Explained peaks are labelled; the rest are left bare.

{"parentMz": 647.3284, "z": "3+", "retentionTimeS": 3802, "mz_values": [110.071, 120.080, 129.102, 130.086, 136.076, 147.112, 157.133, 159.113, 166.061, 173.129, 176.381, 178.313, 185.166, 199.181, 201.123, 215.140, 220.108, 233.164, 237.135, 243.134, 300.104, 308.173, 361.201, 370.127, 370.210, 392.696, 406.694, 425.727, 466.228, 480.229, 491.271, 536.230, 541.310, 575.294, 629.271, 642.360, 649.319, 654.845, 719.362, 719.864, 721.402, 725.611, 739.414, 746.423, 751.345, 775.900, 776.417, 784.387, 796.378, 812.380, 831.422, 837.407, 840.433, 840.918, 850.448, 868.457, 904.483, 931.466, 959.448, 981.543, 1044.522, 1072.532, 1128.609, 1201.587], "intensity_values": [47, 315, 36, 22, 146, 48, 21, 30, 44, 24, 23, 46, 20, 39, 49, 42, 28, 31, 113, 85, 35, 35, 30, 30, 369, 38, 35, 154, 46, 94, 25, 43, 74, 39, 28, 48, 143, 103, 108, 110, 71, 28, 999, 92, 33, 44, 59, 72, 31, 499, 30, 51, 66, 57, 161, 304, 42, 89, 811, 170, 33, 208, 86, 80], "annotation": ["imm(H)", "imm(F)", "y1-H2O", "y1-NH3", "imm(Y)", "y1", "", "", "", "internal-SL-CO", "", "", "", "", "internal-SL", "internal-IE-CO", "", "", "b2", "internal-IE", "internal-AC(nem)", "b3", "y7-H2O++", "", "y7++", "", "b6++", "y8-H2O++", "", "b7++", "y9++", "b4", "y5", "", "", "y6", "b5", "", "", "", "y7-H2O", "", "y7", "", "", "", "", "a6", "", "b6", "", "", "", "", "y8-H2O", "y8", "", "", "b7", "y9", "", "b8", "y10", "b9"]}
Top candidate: VHAC(nem)LYFIEPTGHSLK 99%
Formula: C90H134N22O24S
Calculated monoisotopic mass: 1938.9662 Da
Mass error: -1.5 ppm
Bond coverage: 11 of 15

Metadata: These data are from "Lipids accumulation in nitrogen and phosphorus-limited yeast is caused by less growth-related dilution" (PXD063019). The study's record names Yarrowia lipolytica and Rhodotorula toruloides. Recorded for this sample: strain: IFO0880; material: cells; method: label-free data-dependent acquisition, Orbitrap Fusion Lumos. Digestion enzyme: trypsin. How were the ions fragmented? By HCD.